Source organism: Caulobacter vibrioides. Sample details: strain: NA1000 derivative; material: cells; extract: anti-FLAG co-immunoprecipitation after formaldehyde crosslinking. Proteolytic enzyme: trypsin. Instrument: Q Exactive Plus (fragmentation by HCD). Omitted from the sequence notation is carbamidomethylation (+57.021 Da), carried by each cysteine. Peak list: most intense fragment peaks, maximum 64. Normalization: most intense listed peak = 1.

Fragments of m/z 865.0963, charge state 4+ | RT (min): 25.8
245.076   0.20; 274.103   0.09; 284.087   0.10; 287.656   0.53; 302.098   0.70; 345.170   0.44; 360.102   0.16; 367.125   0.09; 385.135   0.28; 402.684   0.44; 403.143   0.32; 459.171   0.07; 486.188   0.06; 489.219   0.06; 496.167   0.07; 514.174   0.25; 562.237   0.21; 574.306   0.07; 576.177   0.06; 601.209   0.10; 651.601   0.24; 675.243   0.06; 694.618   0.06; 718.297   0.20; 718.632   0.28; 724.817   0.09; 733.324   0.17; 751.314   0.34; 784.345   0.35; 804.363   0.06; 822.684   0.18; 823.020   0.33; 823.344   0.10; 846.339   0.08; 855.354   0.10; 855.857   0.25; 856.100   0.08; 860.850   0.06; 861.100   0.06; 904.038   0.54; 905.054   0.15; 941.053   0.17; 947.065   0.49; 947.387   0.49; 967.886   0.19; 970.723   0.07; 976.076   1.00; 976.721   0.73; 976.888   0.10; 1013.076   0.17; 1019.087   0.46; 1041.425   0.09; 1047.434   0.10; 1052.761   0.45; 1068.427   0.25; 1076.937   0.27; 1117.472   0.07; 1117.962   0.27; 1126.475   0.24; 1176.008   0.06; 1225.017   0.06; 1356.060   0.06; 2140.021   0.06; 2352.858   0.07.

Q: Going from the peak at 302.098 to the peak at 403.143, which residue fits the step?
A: The separation is 101.045, consistent with threonine (T) at residue mass 101.048.

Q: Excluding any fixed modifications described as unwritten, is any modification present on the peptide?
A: No.

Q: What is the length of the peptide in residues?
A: A total of 32 residues.

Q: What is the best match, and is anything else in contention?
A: DGETESEDEDVVAEGADEDRGEFGDDDEGGRR
Posterior probability: 99%

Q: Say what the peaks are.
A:
mz,ion
574.306,y(5)
287.656,y(5)^2
345.170,y(6)^2
804.363,y(7)
402.684,y(7)^2
562.237,y(10)^2
733.324,y(13)^2
489.219,y(13)^3
855.354,y(15)^2
976.888,y(18)^2
651.601,y(18)^3
1041.425,y(19)^2
694.618,y(19)^3
1076.937,y(20)^2
718.297,y(20)^3
1126.475,y(21)^2
751.314,y(21)^3
1176.008,y(22)^2
784.345,y(22)^3
822.684,y(23)^3
904.038,y(25)^3
947.065,y(26)^3
976.076,y(27)^3
1019.087,y(28)^3
1052.761,y(29)^3
302.098,b(3)
403.143,b(4)
724.817,y(13)-17^2
846.339,y(15)-18^2
967.886,y(18)-18^2
1068.427,y(20)-17^2
1117.472,y(21)-18^2
1117.962,y(21)-17^2
1225.017,y(23)-17^2
284.087,b(3)-18
385.135,b(4)-18
514.174,b(5)-18
601.209,b(6)-18
274.103,a(3)
860.850,prec-17^4
245.076,internal ED
360.102,internal DED
459.171,internal DEDV
718.632,y(20)^3 iso1
823.020,y(23)^3 iso1
861.100,prec-17^4 iso1

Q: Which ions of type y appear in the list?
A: y5, y6, y7, y10, y13, y15, y18, y19, y20, y21, y22, y23, y25, y26, y27, y28 and y29.

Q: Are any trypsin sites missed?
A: missed=2; after R20 and R31.

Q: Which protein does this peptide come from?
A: Ribonuclease E (rne, A0A0H3CAR6), residues 630 to 661.